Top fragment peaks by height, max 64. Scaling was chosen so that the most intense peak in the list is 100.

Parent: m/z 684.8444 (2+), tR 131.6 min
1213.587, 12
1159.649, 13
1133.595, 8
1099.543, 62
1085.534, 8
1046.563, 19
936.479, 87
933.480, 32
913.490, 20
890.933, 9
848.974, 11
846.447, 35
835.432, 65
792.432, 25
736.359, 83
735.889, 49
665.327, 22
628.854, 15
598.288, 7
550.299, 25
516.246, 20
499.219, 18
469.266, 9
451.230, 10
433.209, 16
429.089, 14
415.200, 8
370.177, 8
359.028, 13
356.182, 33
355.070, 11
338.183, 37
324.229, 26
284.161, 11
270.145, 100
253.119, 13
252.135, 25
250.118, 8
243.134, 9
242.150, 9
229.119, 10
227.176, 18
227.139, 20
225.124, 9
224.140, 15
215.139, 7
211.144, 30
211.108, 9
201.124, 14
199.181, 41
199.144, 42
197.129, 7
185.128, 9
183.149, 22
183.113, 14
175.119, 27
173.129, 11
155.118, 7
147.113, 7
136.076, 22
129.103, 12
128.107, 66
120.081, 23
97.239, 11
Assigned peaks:
175.119,y1
451.230,y3
550.299,y4
665.327,y5
736.359,y6
835.432,y7
936.479,y8
1099.543,y9
1213.587,y10
270.145,b2
433.209,b3
598.288,y10-H2O(2+)
252.135,b2-H2O
253.119,b2-NH3
415.200,b3-H2O
516.246,b4-H2O
128.107,a1
242.150,a2
173.129,internal TV-CO
183.113,internal TV-H2O
201.124,internal TV
120.081,imm. F
136.076,imm. Y
Leading candidate: [+42.0106]-LNYTVADVFER 0.60
Measured neutral mass: 1367.674 Da

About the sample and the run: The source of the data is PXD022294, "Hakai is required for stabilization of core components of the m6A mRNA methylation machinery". This sample is of Drosophila melanogaster origin. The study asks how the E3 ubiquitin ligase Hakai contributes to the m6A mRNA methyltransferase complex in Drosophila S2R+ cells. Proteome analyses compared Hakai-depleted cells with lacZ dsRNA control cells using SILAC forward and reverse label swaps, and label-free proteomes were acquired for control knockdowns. Sample conditions: strain: S2R+; material: cells; silac mix: Hakai knockdown (heavy) vs lacZ control knockdown (light), forward. Digestion: trypsin. Fragmentation was carried out by HCD, with Q Exactive Plus as the instrument.